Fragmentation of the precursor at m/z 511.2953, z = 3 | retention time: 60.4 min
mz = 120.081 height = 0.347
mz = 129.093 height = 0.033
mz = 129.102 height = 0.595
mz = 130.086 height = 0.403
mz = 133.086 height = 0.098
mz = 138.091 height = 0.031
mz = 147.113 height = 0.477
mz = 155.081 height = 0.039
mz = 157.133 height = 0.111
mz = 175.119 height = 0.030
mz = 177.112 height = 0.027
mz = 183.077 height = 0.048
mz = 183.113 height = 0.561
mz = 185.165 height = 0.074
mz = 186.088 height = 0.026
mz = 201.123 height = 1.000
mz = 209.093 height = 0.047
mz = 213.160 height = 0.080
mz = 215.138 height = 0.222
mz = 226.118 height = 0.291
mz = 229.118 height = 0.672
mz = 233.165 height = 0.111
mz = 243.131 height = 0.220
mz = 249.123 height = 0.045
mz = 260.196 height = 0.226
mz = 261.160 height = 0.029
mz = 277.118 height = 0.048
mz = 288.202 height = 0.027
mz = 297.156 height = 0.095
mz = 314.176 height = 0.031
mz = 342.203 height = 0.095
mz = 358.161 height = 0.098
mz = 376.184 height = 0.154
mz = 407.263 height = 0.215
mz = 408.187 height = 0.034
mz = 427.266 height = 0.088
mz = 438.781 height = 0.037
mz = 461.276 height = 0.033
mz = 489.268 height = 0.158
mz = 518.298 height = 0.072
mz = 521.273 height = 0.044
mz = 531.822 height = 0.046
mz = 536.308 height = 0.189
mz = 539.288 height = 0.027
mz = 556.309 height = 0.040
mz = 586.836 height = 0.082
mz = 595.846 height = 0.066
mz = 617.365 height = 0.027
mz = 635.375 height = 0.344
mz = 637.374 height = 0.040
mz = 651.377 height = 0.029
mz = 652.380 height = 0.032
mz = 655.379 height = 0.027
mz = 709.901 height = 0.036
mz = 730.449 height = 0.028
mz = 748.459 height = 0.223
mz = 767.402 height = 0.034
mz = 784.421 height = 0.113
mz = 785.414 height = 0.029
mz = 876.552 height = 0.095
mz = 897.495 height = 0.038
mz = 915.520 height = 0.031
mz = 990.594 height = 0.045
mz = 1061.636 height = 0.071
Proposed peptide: LDLEANKIVEFIK [0.99]
Molecular formula: C71H118N16O21 | Calculated monoisotopic mass: 1530.8657 Da | Precursor error: -1.1 ppm | Cleavages seen: 12 of 12 | Measured neutral mass: 1530.864 Da | Residues the ladder does not order: none
Peak labels: 120.081 is F immonium, 129.102 is y_1-H2O, 130.086 is y_1-NH3, 147.113 is y_1, 185.165 is internal IV-CO, 186.088 is internal AN, 201.123 is a_2, 213.160 is internal IV, 229.118 is b_2, 233.165 is internal FI-CO, 249.123 is internal EF-CO, 260.196 is y_2, 261.160 is internal FI, 277.118 is internal EF, 342.203 is b_3, 358.161 is internal DLE, 376.184 is internal VEF, 407.263 is y_3, 427.266 is internal ANKI, 438.781 is y_7²⁺, 489.268 is internal IVEF, 518.298 is y_4-H2O, 536.308 is y_4, 586.836 is y_10-H2O²⁺, 595.846 is y_10²⁺, 617.365 is y_5-H2O, 635.375 is y_5, 652.380 is y_11²⁺, 709.901 is y_12²⁺, 730.449 is y_6-H2O, 748.459 is y_6, 767.402 is b_7-NH3, 784.421 is b_7, 876.552 is y_7, 897.495 is b_8, 990.594 is y_8, 1061.636 is y_9

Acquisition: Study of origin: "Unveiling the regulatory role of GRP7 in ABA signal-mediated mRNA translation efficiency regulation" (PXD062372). The sample was prepared from Arabidopsis thaliana. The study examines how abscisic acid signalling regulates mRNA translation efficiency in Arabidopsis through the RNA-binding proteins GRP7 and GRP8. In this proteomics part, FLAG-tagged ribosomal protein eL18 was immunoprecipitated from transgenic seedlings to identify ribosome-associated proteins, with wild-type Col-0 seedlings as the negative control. Conditions of this sample: material: seedlings, 3 days old; strain: Col-0; genotype: pACTIN2::FLAG-eL18y transgenic; extract: anti-FLAG immunoprecipitate; method: in-gel digest, nanoLC-MS/MS Q Exactive. Digestion: trypsin. The technique used to fragment the peptides was HCD.